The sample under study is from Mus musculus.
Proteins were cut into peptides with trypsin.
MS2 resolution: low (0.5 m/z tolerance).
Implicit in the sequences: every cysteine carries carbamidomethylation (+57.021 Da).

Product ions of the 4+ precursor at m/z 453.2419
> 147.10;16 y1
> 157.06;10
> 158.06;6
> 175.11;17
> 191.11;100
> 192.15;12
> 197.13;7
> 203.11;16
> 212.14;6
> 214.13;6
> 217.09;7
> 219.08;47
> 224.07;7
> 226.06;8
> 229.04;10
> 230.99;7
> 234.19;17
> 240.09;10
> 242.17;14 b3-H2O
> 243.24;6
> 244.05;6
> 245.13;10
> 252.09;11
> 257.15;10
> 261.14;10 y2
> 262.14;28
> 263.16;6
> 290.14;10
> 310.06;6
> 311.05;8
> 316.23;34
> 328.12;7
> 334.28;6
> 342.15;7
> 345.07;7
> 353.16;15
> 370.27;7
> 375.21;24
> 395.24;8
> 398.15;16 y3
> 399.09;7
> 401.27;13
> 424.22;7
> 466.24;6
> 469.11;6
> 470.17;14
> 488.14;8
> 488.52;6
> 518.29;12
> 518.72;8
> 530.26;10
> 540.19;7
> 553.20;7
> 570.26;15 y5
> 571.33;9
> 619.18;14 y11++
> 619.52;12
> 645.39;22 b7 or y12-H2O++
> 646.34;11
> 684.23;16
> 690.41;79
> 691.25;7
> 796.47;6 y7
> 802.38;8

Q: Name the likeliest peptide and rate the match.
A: {"SATENAAIQQLITAHNK": 0.99}

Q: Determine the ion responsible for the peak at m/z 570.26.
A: That peak, m/z 570.26, is y5: the last 5 residues (TAHNK), charge 1+.

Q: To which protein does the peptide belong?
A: Pulmonary surfactant-associated protein D (Sftpd, P50404), residues 292 to 308.

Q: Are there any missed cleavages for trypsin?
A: Zero.

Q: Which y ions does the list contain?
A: y1, y2, y3, y5, y7 and y11.